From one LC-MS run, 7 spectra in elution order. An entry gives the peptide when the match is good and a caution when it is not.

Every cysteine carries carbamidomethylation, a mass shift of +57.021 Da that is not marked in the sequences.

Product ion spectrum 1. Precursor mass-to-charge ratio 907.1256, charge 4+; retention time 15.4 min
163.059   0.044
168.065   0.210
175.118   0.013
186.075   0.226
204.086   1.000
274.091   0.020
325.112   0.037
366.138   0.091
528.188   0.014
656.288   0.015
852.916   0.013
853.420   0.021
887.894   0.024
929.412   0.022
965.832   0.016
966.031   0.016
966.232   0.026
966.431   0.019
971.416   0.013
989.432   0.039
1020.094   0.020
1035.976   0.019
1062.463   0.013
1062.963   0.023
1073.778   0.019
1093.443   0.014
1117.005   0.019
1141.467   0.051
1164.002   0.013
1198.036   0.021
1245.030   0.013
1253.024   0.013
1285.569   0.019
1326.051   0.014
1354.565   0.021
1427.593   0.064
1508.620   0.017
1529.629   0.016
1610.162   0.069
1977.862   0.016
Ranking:
  N[+1850.6926]HTHGACLVECPSHR [strong]
Explained peaks:
168.065 oxonium HexNAc-2H2O
175.118 y1
186.075 oxonium HexNAc-H2O
204.086 oxonium HexNAc
366.138 oxonium HexHexNAc
528.188 oxonium Hex2HexNAc
656.288 y5
887.894 Y0++
989.432 Y1++
1062.463 Y1+Fuc++
1062.963 Y1+Fuc++ isotope
1164.002 Y2+Fuc++
1253.024 Y4++
1285.569 y11
1977.862 Y1

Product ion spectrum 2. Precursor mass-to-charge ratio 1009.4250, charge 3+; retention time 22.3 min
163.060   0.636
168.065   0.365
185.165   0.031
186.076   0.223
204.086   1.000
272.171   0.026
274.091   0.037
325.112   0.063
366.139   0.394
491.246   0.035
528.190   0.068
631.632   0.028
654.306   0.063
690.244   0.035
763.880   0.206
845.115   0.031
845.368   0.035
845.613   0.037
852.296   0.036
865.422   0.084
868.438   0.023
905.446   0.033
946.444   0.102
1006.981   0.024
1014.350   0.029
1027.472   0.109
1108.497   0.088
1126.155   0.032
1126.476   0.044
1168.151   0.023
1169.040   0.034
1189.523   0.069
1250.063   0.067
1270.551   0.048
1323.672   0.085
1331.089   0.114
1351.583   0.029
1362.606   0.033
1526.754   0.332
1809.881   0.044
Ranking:
  IVNETLYENTK carrying about 1703 Da of N-glycan of unsettled composition [strong]
Explained peaks:
168.065 oxonium HexNAc-2H2O
185.165 a2
186.076 oxonium HexNAc-H2O
204.086 oxonium HexNAc
366.139 oxonium HexHexNAc
491.246 y4
528.190 oxonium Hex2HexNAc
654.306 y5
763.880 Y1++
865.422 Y2++
868.438 y7
946.444 Y3++
1027.472 Y4++
1108.497 Y5++
1323.672 Y0
1526.754 Y1

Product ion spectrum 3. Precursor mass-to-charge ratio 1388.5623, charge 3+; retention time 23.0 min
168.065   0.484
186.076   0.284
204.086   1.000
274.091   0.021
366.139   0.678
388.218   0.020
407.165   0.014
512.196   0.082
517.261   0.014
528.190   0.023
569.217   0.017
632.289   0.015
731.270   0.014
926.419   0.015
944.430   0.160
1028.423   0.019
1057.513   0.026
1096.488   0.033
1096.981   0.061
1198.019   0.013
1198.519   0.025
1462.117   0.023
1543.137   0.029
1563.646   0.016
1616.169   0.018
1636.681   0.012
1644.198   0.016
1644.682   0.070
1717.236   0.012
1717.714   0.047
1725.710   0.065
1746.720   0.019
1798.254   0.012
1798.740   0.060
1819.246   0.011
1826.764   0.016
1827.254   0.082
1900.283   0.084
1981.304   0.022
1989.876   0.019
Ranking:
  WN[+2174.7983]NTGCQALPSQDEGPSK [strong]
Explained peaks:
168.065 oxonium HexNAc-2H2O
186.076 oxonium HexNAc-H2O
204.086 oxonium HexNAc
366.139 oxonium HexHexNAc
388.218 y4
512.196 oxonium HexHexNAcFuc
517.261 y5
528.190 oxonium Hex2HexNAc
632.289 y6
926.419 y9-H2O
944.430 y9
1028.423 b9-NH3
1057.513 y10
1096.488 Y1++
1096.981 Y1++ isotope
1198.019 Y2++
1198.519 Y2++ isotope

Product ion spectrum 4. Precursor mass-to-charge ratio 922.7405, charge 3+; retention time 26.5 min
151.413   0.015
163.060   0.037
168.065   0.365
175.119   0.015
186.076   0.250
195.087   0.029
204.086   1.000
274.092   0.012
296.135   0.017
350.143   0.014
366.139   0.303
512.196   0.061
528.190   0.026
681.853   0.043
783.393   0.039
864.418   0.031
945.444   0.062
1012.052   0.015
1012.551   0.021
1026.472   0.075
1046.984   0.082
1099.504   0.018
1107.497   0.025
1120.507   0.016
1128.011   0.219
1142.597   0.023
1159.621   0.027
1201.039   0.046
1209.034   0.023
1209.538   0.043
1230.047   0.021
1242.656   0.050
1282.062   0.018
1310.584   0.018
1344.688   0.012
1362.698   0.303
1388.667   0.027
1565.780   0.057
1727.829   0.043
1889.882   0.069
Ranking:
  GHTLTLN[+1606.5867]FTR [strong]
Explained peaks:
168.065 oxonium HexNAc-2H2O
175.119 y1
186.076 oxonium HexNAc-H2O
195.087 b2
204.086 oxonium HexNAc
296.135 b3
366.139 oxonium HexHexNAc
512.196 oxonium HexHexNAcFuc
528.190 oxonium Hex2HexNAc
681.853 Y1++
783.393 Y2++
864.418 Y3++
945.444 Y4++
1026.472 Y5++
1159.621 Y0
1362.698 Y1
1565.780 Y2
1727.829 Y3
1889.882 Y4

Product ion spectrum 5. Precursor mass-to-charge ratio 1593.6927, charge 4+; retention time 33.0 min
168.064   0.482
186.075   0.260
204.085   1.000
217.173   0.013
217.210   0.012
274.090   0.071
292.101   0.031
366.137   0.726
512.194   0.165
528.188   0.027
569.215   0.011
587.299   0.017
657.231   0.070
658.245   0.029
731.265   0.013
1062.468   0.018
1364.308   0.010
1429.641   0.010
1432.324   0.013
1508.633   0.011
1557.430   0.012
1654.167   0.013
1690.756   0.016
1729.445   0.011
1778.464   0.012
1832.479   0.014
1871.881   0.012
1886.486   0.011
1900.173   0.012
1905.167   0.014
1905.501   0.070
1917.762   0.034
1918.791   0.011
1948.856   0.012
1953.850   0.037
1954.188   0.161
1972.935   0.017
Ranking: unassigned

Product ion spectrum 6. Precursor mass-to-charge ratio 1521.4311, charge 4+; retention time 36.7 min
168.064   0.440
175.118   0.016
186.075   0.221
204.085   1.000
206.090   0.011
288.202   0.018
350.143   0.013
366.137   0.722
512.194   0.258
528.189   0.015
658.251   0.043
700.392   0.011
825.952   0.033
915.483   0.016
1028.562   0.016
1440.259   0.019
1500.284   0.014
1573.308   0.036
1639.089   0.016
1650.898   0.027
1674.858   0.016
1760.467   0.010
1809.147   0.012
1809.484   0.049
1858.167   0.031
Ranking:
  RSNYTPITNVPPEVTVLTNSPVELR, glycosylated (about 3285 Da of glycan, composition uncertain), taking the precursor as the M+1 isotope peak [strong]
Explained peaks:
168.064 oxonium HexNAc-2H2O
175.118 y1
186.075 oxonium HexNAc-H2O
204.085 oxonium HexNAc
288.202 y2
366.137 oxonium HexHexNAc
512.194 oxonium HexHexNAcFuc
528.189 oxonium Hex2HexNAc
700.392 y6
825.952 y15++
915.483 y8
1028.562 y9
1500.284 Y1++
1573.308 Y1+Fuc++
1650.898 y15
1674.858 Y2+Fuc++

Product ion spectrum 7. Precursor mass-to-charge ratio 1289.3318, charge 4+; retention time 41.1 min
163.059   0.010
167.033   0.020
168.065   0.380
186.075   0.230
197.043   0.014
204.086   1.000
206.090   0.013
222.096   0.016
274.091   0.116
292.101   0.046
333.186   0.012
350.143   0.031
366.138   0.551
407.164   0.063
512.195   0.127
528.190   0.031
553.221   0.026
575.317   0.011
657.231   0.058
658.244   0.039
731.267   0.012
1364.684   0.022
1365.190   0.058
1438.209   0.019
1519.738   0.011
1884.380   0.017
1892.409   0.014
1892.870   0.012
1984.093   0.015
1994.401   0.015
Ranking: no confident match

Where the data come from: Enzymatic digestion was performed using trypsin. Precursor fragmentation: HCD.